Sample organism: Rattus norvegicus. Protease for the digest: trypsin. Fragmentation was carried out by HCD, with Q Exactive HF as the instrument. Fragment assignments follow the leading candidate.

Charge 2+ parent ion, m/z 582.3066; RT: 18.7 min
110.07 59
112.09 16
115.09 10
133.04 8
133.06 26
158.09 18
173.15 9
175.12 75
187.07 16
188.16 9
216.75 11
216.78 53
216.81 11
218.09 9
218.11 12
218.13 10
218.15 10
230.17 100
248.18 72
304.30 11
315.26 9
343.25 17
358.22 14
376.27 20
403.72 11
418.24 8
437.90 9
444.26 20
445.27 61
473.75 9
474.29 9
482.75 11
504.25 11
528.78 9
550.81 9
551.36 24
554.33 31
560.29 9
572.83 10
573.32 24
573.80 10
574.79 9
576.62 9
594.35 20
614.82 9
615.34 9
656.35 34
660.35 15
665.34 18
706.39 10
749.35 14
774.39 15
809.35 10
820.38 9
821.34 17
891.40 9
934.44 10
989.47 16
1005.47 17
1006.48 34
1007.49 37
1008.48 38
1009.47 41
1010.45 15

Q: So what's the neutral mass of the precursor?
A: Taking the proton mass 1.00728 off the m/z and then multiplying by 2 gives 1162.599 Da.

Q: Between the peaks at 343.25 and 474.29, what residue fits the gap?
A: The gap comes to 131.04. The residue that fits is methionine (M), residue mass 131.04.

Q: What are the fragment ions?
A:
| m/z | ion |
|---|---|
| 175.12 | y1 +R |
| 504.25 | y4 +NTN |
| 821.34 | y7 +MGE |
| 343.25 | b1 +[TMT6plex]-L |
| 474.29 | b2 +M |
| 660.35 | b4 +GE |
| 774.39 | b5 +N |
| 989.47 | b7 +TN |
| 158.09 | y1-NH3 |
| 315.26 | a1 |
| 573.80 | p-NH3²⁺ |
| 112.09 | imm R-NH3 |
| 230.17 | cleaved tag |

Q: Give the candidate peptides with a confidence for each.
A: [TMT6plex]-LMGENTNR - 98%

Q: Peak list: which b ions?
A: b1, b2, b4, b5 and b7.